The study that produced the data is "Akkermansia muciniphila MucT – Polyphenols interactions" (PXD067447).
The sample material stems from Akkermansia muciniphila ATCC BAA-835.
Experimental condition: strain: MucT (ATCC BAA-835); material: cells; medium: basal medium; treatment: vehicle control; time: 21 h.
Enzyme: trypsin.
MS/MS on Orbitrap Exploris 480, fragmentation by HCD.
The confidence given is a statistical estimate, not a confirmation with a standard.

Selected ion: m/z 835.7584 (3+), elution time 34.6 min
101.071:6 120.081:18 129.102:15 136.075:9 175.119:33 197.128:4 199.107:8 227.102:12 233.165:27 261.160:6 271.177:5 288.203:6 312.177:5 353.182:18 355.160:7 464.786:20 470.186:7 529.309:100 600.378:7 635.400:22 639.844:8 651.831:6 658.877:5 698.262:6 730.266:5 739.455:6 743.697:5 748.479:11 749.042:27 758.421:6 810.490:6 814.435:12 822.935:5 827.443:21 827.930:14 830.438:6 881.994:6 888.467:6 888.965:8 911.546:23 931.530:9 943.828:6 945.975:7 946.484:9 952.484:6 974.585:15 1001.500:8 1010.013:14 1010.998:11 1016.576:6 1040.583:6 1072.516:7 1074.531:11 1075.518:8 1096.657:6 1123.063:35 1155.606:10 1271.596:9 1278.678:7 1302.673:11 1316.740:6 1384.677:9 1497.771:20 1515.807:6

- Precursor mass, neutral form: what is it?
  By the relation M = (m/z − 1.00728) × 3, M is 2504.253 Da.

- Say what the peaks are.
  175.119 -> y1, 312.177 -> y2, 635.400 -> y5, 748.479 -> y6, 911.546 -> y7, 1096.657 -> y9, 1316.740 -> y11, 658.877 -> y11^2, 758.421 -> y13^2, 822.935 -> y14^2, 888.467 -> y15^2, 945.975 -> y16^2, 1010.013 -> y17^2, 1074.531 -> y18^2, 1123.063 -> y19^2, 749.042 -> y19^3, 261.160 -> b2, 814.435 -> y14-17^2, 1001.500 -> y17-17^2, 233.165 -> a2, 355.160 -> int PEQ, 470.186 -> int PEQD, 730.266 -> int PEQDME, 101.071 -> immonium Q, 120.081 -> immonium F, 136.075 -> immonium Y, 888.965 -> y15^2+i, 946.484 -> y16^2+i

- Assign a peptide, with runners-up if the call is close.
    FIPEQDMEAQGYGKYLPLLHR (99%)